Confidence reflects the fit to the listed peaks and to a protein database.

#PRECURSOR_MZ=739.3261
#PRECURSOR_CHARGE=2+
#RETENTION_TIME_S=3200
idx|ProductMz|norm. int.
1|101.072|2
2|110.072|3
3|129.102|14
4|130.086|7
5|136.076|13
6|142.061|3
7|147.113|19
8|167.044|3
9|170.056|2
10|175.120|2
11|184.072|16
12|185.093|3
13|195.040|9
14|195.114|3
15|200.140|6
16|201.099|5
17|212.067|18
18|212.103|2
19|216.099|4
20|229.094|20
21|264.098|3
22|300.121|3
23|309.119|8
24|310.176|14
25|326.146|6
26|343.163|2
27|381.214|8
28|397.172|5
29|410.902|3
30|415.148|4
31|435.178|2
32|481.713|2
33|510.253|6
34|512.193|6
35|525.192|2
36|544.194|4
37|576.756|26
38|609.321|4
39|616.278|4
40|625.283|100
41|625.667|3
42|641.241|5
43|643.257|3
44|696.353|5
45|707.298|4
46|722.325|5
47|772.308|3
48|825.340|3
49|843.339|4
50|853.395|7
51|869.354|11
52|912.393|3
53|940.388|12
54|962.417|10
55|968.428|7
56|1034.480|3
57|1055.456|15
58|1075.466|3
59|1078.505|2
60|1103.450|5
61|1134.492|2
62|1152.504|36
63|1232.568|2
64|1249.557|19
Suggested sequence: NNPPSDDEVEAYK (0.99)
PTMs: none; Elemental formula: C62H92N16O26; Monoisotopic mass: 1476.6369 Da; Precursor mass error: +0.5 ppm; Cleavages seen: 10 of 12; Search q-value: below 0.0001; Source protein: AB hydrolase-1 domain-containing protein (DPMN_107648, A0A9D4K7C2); Residues: 187-199
Assigned peaks: 625.283 is y11^2, 1152.504 is y10, 576.756 is y10^2, 229.094 is b2, 1249.557 is y11, 147.113 is y1, 212.067 is b2-17, 1055.456 is y9, 129.102 is y1-18, 310.176 is y2, 136.076 is immonium Y, 381.214 is y3, 309.119 is b3-17, 130.086 is y1-17, 853.395 is y7, 968.428 is y8, 326.146 is b3, 510.253 is y4, 201.099 is a2, 397.172 is internal-PPSD, 641.241 is internal-PPSDDE, 616.278 is y11-18^2, 609.321 is y5, 415.148 is internal-PSDD, 185.093 is internal-PS, 300.121 is internal-PSD, 643.257 is internal-PSDDEV, 195.114 is internal-PP, 212.103 is internal-NP, 1134.492 is y10-18

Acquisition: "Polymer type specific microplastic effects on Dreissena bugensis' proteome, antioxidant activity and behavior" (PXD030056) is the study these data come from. The sample material stems from Dreissena rostriformis bugensis. Conditions of this sample: material: digestive gland. The protease here was trypsin. Spectrometer: Q Exactive HF-X.